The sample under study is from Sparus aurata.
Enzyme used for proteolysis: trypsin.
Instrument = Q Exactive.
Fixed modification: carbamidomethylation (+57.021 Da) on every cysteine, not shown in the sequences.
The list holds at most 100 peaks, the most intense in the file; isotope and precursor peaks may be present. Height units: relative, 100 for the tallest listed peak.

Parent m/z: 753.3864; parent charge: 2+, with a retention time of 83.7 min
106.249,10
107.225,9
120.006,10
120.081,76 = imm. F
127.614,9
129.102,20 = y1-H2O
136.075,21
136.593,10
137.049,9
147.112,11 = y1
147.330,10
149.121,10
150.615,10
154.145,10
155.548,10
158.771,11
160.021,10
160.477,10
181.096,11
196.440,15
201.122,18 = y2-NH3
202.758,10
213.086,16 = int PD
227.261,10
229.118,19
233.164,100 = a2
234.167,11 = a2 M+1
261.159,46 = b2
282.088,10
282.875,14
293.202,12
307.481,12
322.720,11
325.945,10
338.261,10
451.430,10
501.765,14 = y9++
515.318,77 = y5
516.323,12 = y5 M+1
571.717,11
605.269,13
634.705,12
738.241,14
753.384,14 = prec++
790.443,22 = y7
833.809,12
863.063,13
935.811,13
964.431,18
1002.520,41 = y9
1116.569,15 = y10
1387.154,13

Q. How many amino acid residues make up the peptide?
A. It contains 13 residues.

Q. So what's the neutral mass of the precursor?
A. 1504.758 Da; that is (m/z − 1.00728) times 2.

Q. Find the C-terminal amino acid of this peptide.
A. It is lysine (K).

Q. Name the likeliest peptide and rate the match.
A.
1) FLENPDFQPSIAK: confident